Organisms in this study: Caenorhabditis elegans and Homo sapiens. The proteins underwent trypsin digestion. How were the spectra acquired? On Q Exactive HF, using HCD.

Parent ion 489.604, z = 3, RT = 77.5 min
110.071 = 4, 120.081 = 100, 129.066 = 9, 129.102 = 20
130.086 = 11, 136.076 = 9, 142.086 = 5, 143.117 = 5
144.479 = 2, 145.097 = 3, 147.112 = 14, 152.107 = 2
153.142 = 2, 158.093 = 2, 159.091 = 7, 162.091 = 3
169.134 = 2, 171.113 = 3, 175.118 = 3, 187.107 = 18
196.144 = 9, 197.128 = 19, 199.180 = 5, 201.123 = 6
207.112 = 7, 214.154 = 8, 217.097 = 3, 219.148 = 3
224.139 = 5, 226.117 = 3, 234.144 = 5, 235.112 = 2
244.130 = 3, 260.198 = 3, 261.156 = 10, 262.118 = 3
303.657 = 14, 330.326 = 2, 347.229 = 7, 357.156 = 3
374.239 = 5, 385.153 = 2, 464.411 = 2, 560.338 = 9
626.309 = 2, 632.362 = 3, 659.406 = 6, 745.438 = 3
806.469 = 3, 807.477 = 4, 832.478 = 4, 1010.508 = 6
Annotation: y1 (147.112) | y2 (261.156) | y3 (374.239) | y4 (560.338) | y5 (659.406) | y6 (806.469) | y1-18 (129.102) | y1-17 (130.086) | y2-17 (244.130) | b2-18 (224.139) | a2 (214.154) | internal FN (262.118) | F immonium (120.081)
Peptide: QIFNGTFVK(cm)LNK
Posterior probability: 0.75